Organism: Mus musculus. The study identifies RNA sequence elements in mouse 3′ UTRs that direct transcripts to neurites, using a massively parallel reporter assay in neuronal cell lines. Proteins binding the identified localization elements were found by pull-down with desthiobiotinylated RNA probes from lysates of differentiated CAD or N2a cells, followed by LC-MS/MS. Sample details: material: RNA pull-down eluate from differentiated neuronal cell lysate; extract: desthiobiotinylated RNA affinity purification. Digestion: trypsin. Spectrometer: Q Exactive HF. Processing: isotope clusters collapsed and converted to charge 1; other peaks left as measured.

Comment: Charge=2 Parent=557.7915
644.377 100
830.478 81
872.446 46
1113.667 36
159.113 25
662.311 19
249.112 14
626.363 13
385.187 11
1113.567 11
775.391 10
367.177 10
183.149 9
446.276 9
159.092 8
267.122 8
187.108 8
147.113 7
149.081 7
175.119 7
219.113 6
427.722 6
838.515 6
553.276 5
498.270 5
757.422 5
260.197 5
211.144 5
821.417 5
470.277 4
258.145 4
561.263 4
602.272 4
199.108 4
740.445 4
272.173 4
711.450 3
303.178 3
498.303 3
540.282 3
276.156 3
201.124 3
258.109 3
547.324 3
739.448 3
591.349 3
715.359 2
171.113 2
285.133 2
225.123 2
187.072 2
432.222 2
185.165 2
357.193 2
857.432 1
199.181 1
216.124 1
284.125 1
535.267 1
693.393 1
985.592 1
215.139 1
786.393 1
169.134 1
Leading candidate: [Acetyl]-SLPLTEEQR, 99%
Elemental formula: C47H79N13O18; Calculated monoisotopic mass: 1113.5666 Da; Precursor error: +1.7 ppm; Matched intensity: 17%; Backbone bonds with an ion: 7 of 8; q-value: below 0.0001; Residues whose order the peaks leave open: S1-L2
Ion assignments:
175.119 y1 +R
303.178 y2 +Q
432.222 y3 +E
561.263 y4 +E
662.311 y5 +T
775.391 y6 +L
872.446 y7 +P
427.722 y7-H2O^2
225.123 b2-H2O
215.139 a2